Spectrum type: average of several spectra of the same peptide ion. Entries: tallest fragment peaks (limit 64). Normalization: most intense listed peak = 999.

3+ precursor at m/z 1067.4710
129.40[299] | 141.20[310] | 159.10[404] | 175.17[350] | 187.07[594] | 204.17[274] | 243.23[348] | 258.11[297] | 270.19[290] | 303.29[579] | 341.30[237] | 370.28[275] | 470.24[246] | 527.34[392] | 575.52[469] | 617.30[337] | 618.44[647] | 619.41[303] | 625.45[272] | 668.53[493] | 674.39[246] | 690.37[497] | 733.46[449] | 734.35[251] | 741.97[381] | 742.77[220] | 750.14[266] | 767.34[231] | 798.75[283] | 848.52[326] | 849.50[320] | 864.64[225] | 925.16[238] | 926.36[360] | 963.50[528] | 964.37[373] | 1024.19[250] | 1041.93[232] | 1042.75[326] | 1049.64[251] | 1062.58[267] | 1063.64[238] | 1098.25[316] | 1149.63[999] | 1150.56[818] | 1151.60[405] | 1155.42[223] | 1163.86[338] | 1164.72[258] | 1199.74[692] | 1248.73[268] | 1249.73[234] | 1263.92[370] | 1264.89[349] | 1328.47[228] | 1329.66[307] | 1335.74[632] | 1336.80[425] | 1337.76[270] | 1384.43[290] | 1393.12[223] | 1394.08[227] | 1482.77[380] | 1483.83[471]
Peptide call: GEAGTEEEADQ(deam)NQSSALFSVSVDDDSIDRK - weak; alternatively GEAGTEEEADQN(deam)QSSALFSVSVDDDSIDRK - very weak; alternatively GEAGTEEEADQNQ(deam)SSALFSVSVDDDSIDRK - very weak
The site of the modification is ambiguous.
Peak identities for the leading candidate:
303.29	y2 +RK
618.44	y5 +SID
733.46	y6 +D
848.52	y7 +D
963.50	y8 +D
1062.58	y9 +V
1149.63	y10 +S
575.52	y10++
1248.73	y11 +V
1335.74	y12 +S
668.53	y12++
1482.77	y13 +F
741.97	y13++
798.75	y14++ +L
1041.93	y19++
1163.86	y21++ +DQ(deam)
1199.74	y22++ +A
1263.92	y23++ +E
1328.47	y24++ +E
1393.12	y25++ +E
187.07	b2 +GE
258.11	b3 +A
674.39	b7
1384.43	y25-H2O++
159.10	a2
619.41	y5 13C
734.35	y6 13C
964.37	y8 13C
1150.56	y10 13C
1249.73	y11 13C
1336.80	y12 13C

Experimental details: The sample under study is from Zea mays. Ions fragmented via HCD. Fragment m/z values are accurate only to about 0.5.